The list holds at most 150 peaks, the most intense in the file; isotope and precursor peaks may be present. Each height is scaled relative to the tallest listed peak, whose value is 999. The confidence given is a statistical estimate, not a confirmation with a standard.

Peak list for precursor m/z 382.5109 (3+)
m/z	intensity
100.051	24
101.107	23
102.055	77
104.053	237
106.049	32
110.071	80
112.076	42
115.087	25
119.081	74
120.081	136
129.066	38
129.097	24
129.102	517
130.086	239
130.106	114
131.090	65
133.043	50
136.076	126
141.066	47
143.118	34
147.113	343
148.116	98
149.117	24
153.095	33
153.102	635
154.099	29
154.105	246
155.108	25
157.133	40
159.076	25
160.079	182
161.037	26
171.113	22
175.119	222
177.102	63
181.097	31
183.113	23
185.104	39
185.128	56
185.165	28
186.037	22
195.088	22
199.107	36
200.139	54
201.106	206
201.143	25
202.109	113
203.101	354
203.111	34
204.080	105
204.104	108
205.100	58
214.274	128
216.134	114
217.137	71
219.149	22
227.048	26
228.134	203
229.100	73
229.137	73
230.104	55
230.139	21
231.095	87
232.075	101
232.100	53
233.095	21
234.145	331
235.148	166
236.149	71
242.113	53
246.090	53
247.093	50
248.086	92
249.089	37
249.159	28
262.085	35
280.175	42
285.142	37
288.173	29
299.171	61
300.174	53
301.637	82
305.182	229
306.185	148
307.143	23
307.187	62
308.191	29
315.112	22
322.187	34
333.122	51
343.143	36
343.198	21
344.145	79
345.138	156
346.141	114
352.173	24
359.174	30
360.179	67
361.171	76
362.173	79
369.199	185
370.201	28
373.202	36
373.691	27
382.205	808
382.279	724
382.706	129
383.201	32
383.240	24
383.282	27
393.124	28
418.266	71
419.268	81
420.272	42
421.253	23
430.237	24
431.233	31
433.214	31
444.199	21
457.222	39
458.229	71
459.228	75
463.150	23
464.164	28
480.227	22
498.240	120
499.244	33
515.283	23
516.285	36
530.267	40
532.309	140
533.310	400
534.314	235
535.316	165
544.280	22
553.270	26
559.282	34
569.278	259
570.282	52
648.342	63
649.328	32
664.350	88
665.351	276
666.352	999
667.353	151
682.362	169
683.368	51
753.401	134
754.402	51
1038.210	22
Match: MTC(+57.02)ALAEGHR (prob. 0.99)
Formula: C45H76N16O15S2 | Monoisotopic mass: 1144.5117 Da | Share of listed intensity explained: 14% | Backbone bonds with an ion: 7 of 9 | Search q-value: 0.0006 | Measured neutral mass: 1144.511 Da | Specificity: one end was not made by the enzyme
Fragment matches: 175.119 is y1; 369.199 is y3; 185.104 is y3(2+); 498.240 is y4; 569.278 is y5; 285.142 is y5(2+); 682.362 is y6; 753.401 is y7; 457.222 is y8(2+); 233.095 is b2; 393.124 is b3; 464.164 is b4; 352.173 is y3-NH3; 480.227 is y4-H2O; 664.350 is y6-H2O; 205.100 is a2; 102.055 is imm(E); 104.053 is imm(M); 110.071 is imm(H); 133.043 is imm(C(cam)); 370.201 is y3 iso1; 499.244 is y4 iso1; 570.282 is y5 iso1; 683.368 is y6 iso1; 754.402 is y7 iso1

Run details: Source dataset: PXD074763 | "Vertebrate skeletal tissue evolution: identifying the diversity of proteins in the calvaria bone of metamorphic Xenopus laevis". The biological material was derived from Xenopus laevis. The sample: material: calvaria bone (frontoparietal); time: stage NF60 (metamorphic tadpole). The enzyme used for digestion was trypsin. Data were collected with HCD fragmentation on Q Exactive HF-X.